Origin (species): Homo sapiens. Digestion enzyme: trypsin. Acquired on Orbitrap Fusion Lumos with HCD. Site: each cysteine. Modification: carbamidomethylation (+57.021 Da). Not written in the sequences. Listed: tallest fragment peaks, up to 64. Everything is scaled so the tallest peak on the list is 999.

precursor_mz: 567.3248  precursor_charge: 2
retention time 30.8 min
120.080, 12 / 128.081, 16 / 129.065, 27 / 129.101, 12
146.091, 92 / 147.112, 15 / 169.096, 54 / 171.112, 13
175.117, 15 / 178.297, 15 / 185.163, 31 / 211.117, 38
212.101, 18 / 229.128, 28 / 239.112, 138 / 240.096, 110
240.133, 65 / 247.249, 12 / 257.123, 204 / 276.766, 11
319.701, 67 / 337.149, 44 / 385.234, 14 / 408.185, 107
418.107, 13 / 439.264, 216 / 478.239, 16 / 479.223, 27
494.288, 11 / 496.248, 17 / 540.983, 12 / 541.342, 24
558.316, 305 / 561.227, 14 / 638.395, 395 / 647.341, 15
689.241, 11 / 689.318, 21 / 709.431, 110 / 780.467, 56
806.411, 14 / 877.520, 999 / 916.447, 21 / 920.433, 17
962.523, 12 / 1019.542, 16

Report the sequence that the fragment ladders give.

The precursor is at m/z 567.3248, its charge is 2+, and its neutral mass is 1132.635 Da.

With water plus a proton (19.018) as the starting point, the y ladder from the C-terminus reads:
y1 175.117: +156.099 = R
y? 541.342: +366.225 = a gap, left open
y? 638.395: +97.053 = P
y? 709.431: +71.036 = A
y? 780.467: +71.036 = A
y? 877.520: +97.053 = P
The last y ion falls 256.12 short of MH+, which corresponds to maybe Q + Q

b ladder as read from the N-terminus, with a proton (1.007) as the base:
b2 257.123: +256.116 = maybe Q + Q
b? 496.248: +239.125 = a gap, left open

That gives {256.116}PAAP{366.225}R; these steps do not settle the rest.

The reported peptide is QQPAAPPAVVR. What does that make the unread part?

256.116 = QQ (calculated 256.117)
366.225 = PAVV (calculated 366.227)
The whole peptide comes to 1132.635 Da, against 1132.635 measured.

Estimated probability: 0.99
Peak assignments: 877.520 -> y9, 638.395 -> y6, 558.316 -> precursor-H2O(2+), 439.264 -> y9(2+), 257.123 -> b2, 239.112 -> b2-H2O, 240.096 -> b2-NH3, 709.431 -> y7, 408.185 -> b4-NH3, 319.701 -> y6(2+), 240.133 -> internal-PAA, 780.467 -> y8, 169.096 -> internal-PA, 337.149 -> b3-NH3, 229.128 -> a2, 479.223 -> b5-NH3, 541.342 -> y5, 496.248 -> b5, 478.239 -> b5-H2O, 175.117 -> y1, 171.112 -> internal-AV